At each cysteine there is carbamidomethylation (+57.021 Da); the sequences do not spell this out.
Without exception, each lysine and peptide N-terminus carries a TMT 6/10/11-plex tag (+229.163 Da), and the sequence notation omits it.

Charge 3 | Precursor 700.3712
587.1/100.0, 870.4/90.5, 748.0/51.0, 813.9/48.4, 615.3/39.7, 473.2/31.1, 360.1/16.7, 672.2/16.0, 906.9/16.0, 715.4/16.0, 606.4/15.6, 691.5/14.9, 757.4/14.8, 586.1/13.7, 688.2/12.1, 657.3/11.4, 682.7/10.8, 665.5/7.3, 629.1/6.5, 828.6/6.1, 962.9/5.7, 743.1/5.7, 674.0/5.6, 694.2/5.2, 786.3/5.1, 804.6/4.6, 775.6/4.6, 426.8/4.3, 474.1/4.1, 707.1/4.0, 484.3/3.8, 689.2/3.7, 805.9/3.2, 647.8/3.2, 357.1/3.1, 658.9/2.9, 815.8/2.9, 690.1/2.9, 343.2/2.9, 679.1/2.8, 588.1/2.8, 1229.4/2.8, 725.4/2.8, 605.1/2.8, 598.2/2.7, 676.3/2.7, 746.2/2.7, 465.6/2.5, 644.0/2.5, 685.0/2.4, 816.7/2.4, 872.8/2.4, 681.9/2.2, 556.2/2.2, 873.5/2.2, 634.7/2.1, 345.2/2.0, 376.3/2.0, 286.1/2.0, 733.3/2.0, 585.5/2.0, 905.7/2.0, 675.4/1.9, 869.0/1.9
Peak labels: 360.1 y3+ +NAR, 473.2 y4+ +I, 586.1 y5+ +L, 786.3 y7+ +SL, 873.5 y8+ +S, 615.3 y12++, 343.2 b1+ +L, 556.2 b8++, 657.3 b10++ +DS, 757.4 b12++ +SL, 813.9 b13++ +L, 962.9 b16++ +INA, 606.4 y12-H2O++, 688.2 y13-NH3++ or y13-H2O++, 870.4 b5+ or b14++, 474.1 y4+ 13C
Top candidate: LNYSYPGSDSSLLINAR
Estimated probability: 99%
Lower-ranked matches: none in contention
PTMs: only the fixed ones | Elemental formula: C90[13C]4H148N23[15N]O30 | Cleavages seen: 9 of 16 | Protein: Cytoplasmic polyadenylation element-binding protein 4 (Cpeb4, Q7TN98) | Residues: 405-421 | Protein's organism: Mus musculus | Stretches of unproven order: N2-Y5, P6-S8, S11-L12, N15-A16

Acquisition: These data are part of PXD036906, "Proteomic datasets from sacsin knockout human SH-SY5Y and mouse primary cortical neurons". Organism: Mus musculus. Proteolysis was carried out with trypsin. Fragmentation was done with CID. The fragment scans are low resolution (about ±0.5 m/z).